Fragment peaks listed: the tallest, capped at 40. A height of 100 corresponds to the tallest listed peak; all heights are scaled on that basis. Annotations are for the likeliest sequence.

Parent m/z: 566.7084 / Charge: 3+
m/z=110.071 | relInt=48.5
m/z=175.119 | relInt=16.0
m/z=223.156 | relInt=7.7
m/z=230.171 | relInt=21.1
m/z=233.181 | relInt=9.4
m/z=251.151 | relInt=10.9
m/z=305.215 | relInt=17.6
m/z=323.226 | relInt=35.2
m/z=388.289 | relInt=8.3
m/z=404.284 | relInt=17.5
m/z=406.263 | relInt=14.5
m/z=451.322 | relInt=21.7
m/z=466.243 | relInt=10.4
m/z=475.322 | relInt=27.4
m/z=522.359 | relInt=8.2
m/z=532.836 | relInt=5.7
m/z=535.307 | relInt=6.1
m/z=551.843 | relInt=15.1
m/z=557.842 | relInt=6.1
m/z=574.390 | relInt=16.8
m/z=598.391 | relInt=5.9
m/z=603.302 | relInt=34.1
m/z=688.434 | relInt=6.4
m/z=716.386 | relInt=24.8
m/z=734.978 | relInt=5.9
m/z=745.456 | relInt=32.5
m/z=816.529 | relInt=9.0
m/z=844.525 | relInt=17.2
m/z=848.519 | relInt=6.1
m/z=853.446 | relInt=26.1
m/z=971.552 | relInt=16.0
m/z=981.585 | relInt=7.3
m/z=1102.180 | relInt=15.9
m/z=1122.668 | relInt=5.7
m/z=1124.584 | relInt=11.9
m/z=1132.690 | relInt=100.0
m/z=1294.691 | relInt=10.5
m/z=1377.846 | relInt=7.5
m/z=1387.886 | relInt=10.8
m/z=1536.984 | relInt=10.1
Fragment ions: 305.215 is whole tag, 451.322 is y1, 522.359 is y2, 848.519 is y5
Candidates:
1. (tmtpro)-LK(tmtpro)TPQAK(tmtpro) (confidence 0.85)
Elemental formula: C59[13C]21H139N13[15N]6O19
Calculated monoisotopic mass: 1697.1021 Da
Mass error: +0.7 ppm
Matched intensity: 8%

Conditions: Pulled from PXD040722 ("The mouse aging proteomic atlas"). Source species: Mus musculus. Sample details: strain: C57BL/6J; genotype: wild type; mixed in run: ages 6, 15, 24 and 30 months. Protein digestion was performed with trypsin. These spectra were measured on Orbitrap Fusion Lumos.